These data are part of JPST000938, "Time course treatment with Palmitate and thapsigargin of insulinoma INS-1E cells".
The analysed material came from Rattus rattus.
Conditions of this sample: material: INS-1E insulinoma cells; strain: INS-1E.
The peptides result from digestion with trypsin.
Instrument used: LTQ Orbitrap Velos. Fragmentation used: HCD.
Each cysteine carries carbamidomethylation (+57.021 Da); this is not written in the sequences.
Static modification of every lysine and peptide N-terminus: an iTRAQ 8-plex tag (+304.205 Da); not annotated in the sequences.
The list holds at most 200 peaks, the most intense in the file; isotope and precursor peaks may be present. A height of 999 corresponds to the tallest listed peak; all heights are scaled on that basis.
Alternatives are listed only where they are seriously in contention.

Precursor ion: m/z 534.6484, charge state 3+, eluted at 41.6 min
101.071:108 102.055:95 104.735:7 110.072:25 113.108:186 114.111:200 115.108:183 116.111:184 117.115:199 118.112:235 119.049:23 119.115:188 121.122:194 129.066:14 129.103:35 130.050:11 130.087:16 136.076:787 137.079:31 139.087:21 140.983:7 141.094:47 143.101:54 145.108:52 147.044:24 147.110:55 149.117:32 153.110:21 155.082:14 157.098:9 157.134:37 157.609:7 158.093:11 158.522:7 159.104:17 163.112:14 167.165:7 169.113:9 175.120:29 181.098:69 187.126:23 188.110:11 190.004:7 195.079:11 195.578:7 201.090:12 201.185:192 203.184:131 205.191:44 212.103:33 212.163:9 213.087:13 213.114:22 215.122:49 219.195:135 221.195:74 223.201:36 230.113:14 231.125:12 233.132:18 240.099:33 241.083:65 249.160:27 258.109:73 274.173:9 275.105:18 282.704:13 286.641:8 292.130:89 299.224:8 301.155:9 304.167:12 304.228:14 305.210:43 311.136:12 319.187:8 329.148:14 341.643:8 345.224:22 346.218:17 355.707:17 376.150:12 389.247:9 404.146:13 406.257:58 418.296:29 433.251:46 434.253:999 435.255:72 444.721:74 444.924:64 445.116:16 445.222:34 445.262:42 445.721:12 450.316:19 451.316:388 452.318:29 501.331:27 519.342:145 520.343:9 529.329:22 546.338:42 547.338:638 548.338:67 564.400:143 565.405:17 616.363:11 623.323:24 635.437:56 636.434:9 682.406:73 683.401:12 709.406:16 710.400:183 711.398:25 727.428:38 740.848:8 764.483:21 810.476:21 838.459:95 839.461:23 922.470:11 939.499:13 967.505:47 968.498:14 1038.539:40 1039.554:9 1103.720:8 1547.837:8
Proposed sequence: EIYQEALK
Probability: 99%
Modifications: only the fixed ones
Molecular formula: C59[13C]14H120N16[15N]2O21
Monoisotopic mass: 1600.9286 Da
Mass error: -3.2 ppm
Explained intensity: 72%
Bonds covered: 7 of 7
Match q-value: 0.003
Source protein: Tetratricopeptide repeat protein 19, mitochondrial (Ttc19, D4A6D7)
Measured neutral mass: 1600.923 Da
Explained peaks: 451.316 y1, 564.400 y2, 282.704 y2++, 635.437 y3, 764.483 y4, 434.253 b1, 547.338 b2, 710.400 b3, 838.459 b4, 967.505 b5, 1038.539 b6, 529.329 b2-H2O, 406.257 a1, 519.342 a2, 682.406 a3, 939.499 a5, 201.090 internal EA, 230.113 internal QE-CO, 240.099 internal QE-H2O, 258.109 internal QE, 292.130 internal YQ, 311.136 internal QEA-H2O, 329.148 internal QEA, 101.071 Q immonium, 102.055 E immonium, 136.076 Y immonium, 305.210 cleaved tag, 113.108 reporter ion, 114.111 reporter ion, 115.108 reporter ion, 116.111 reporter ion, 117.115 reporter ion, 118.112 reporter ion, 119.115 reporter ion, 121.122 reporter ion, 137.079 Y immonium M+1, 435.255 b1 M+1, 452.318 y1 M+1, 520.343 a2 M+1, 548.338 b2 M+1, 565.405 y2 M+1, 636.434 y3 M+1, 683.401 a3 M+1, 711.398 b3 M+1, 839.461 b4 M+1, 968.498 b5 M+1, 1039.554 b6 M+1